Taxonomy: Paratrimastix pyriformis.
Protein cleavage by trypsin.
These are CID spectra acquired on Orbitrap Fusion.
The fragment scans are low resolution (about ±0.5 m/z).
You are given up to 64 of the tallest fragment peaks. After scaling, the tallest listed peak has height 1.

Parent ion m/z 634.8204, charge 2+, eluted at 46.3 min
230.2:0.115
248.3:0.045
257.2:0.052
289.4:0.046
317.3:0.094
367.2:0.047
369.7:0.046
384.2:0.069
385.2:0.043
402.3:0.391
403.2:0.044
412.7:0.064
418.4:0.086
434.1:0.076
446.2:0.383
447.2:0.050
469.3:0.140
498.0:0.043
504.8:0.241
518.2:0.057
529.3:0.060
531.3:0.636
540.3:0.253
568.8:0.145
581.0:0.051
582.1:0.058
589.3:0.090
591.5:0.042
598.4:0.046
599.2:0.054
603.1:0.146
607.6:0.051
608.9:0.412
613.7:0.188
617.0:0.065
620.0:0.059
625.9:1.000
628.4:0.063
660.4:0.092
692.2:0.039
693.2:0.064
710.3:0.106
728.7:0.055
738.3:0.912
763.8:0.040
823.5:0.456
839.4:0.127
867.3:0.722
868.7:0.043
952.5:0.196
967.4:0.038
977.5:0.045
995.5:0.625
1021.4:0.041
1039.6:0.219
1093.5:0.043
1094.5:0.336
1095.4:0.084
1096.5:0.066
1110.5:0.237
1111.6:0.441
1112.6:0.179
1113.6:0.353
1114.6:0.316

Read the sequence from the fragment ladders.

Given a precursor m/z of 634.8204 and a charge of 2+, the neutral mass equals 1267.626 Da.

Start at 19.018 (water plus a proton) and follow the y series from the C-terminus:
y ion 402.3: +383.3 = a gap that this step does not resolve
y ion 531.3: +129.0 = E
y ion 660.4: +129.1 = E
y ion 823.5: +163.1 = Y
y ion 952.5: +129.0 = E
Intact peptide (MH+) less the final y ion: 316.1 = S with the terminal +229.16

The b series is read from the N-terminus and starts from a proton (1.007):
b1 317.3: +316.3 = S with the terminal +229.16
b2 446.2: +128.9 = E
b4 738.3: +292.1 = maybe E + Y; order not shown
b5 867.3: +129.0 = E
b6 995.5: +128.2 = Q
b7 1094.5: +99.0 = V
Going from the last b ion to the whole peptide (MH+ minus water): 156.1 = R

The matched peptide is [+229.1629]-SEYEEQVR, calculated mass 1267.625 Da.

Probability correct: 0.99
Fragment annotation: b1 317.3; y3-18 384.2; y3 402.3; y3 isotope 403.2; a2 418.4; b2 446.2; b2 isotope 447.2; y4 531.3; precursor-18(2+) 625.9; y5 660.4; b4 738.3; y6 823.5; a5 839.4; b5 867.3; y7 952.5; b6-18 977.5; b6 995.5; b7 1094.5; b7 isotope 1095.4